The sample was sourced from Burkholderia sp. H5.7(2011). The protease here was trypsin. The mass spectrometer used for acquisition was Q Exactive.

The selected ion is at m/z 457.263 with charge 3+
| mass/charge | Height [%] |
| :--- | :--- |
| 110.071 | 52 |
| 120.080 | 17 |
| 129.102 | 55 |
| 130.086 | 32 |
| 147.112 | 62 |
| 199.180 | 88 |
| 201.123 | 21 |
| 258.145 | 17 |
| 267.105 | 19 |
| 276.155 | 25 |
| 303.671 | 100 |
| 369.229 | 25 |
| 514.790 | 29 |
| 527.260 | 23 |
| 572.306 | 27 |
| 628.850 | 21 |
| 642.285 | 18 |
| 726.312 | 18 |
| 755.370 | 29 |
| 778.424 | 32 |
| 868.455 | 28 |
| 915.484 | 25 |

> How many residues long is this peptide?
11 residues in total.

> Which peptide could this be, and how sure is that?
IIDIHEFLLEK
Certainty: 99%

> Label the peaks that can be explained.
110.071 = Imm-H; 120.080 = Imm-F; 129.102 = y1-H2O; 130.086 = y1-NH3; 147.112 = y1; 199.180 = a2; 258.145 = y2-H2O; 276.155 = y2; 514.790 = y8²⁺; 527.260 = IHEF internal; 572.306 = y9²⁺; 628.850 = y10²⁺; 778.424 = y6; 868.455 = b7; 915.484 = y7

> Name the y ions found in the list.
y1, y2, y6, y7, y8, y9 and y10.

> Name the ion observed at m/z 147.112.
Assignment for m/z 147.112: y1, i.e. the last residue (K), charge 1+.

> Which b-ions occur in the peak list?
b7.

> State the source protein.
FAD-linked oxidase (VL15_01690, A0A0J5XGE8, Burkholderia cepacia), residues 1167 to 1177; the same sequence is also encoded elsewhere (other genes: 22).